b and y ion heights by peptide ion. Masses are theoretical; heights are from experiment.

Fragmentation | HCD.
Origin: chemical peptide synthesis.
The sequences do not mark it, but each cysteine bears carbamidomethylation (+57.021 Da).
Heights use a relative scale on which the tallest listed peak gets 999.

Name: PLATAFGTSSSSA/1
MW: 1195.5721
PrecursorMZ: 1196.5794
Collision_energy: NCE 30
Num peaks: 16
177.087 70 y2
211.144 490 b2
264.119 80 y3
282.181 999 b3
351.151 70 y4
383.229 739 b4
438.183 90 y5
454.266 999 b5
596.252 220 y7
601.334 769 b6
658.356 160 b7
743.321 579 y8
759.404 240 b8
814.358 120 y9
846.436 140 b9
1107.532 80 b12

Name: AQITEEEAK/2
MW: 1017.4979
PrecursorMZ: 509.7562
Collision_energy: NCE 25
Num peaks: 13
147.113 20 y1
200.103 819 b2
218.150 40 y2
313.187 110 b3
347.193 20 y3
353.666 10 y6(2+)
410.208 30 y7(2+)
414.235 20 b4
474.238 50 y8(2+)
476.235 40 y4
605.278 80 y5
706.325 569 y6
819.409 999 y7

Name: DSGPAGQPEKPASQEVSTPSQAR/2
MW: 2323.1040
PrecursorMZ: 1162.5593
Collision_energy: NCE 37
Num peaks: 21
175.119 90 y1
246.156 30 y2
357.140 40 b4
428.178 130 b5
485.199 100 b6
558.299 310 y5
613.258 80 b7
659.347 50 y6
679.339 30 y13(2+)
743.386 70 y14(2+)
746.379 200 y7
845.448 100 y8
856.434 100 y16(2+)
974.490 90 y9
1102.549 70 y10
1105.046 50 y22(2+)
1189.581 120 y11
1260.618 100 y12
1357.671 999 y13
1485.766 120 y14
1711.861 370 y16

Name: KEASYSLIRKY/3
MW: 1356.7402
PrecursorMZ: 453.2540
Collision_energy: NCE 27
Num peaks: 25
182.081 100 y1
258.145 40 b2
290.184 70 y4(2+)
310.176 40 y2
329.182 20 b3
333.658 20 b6(2+)
346.726 90 y5(2+)
390.242 160 y6(2+)
416.214 90 b4
446.742 60 b8(2+)
466.277 230 y3
471.774 80 y7(2+)
515.290 140 y8(2+)
524.793 50 b9(2+)
550.809 649 y9(2+)
579.277 130 b5
579.361 549 y4
588.840 160 b10(2+)
615.330 999 y10(2+)
666.309 190 b6
692.445 290 y5
779.477 260 y6
942.541 50 y7
1029.573 40 y8
1048.579 10 b9

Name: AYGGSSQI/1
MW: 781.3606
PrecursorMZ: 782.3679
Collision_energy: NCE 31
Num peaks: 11
235.108 719 b2
260.160 999 y2
292.129 280 b3
347.193 579 y3
349.151 480 b4
434.225 120 y4
436.183 539 b5
523.215 250 b6
548.267 410 y6
651.273 480 b7
711.331 180 y7

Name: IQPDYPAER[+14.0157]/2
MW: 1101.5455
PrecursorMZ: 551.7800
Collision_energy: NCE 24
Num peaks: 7
242.150 450 b2
431.209 519 y7(2+)
486.267 50 y4
495.238 20 y8(2+)
649.330 80 y5
764.357 20 y6
861.410 999 y7

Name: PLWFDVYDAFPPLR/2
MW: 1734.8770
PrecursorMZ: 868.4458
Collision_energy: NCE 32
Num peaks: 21
175.119 140 y1
211.144 999 b2
288.203 20 y2
385.256 140 y3
397.223 539 b3
482.309 969 y4
544.292 150 b4
629.377 190 y5
659.319 260 b5
700.414 599 y6
758.387 60 b6
815.441 320 y7
921.451 20 b7
978.504 689 y8
1036.477 30 b8
1077.573 380 y9
1107.515 20 b9
1192.600 569 y10
1339.668 609 y11
1525.747 390 y12
1638.832 50 y13

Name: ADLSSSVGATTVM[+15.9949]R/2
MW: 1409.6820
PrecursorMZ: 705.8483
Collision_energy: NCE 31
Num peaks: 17
175.119 50 y1
187.071 80 b2
300.155 140 b3
322.154 40 y2
387.187 130 b4
421.223 40 y3
425.726 10 y8(2+)
474.219 20 b5
522.270 90 y4
561.251 30 b6
623.318 190 y5
694.355 160 y6
751.377 999 y7
850.445 280 y8
937.477 290 y9
1024.509 300 y10
1111.541 230 y11